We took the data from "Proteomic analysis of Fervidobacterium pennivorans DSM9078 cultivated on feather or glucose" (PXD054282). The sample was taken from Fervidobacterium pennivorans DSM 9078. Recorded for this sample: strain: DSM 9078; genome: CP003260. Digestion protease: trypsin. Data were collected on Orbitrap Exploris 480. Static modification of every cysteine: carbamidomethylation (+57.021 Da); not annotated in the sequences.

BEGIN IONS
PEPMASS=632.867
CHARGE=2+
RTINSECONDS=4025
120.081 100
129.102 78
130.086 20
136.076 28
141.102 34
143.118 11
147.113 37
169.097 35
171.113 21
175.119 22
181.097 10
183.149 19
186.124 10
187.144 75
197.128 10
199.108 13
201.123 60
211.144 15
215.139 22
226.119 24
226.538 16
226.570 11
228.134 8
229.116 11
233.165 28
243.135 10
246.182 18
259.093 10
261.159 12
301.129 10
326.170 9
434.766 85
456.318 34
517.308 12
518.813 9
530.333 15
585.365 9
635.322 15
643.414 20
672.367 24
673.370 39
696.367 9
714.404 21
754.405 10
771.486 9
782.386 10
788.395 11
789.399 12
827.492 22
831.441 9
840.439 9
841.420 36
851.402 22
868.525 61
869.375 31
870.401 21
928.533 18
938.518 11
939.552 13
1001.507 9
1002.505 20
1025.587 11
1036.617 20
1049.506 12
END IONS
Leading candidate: DIPAPQLGAIAAK 0.99
Cleavages seen: 6 of 12
Species: Fervidobacterium pennivorans
Neutral mass: 1263.719 Da
Order taken from the database: D1-I2, P5-Q6, G8-A12
Marked peaks:
434.766  y9^2
129.102  y1-18
868.525  y9
201.123  a2
147.113  y1
130.086  y1-17
1036.617  y11
643.414  y7
530.333  y6
939.552  y10
229.116  b2
518.813  y11^2
326.170  b3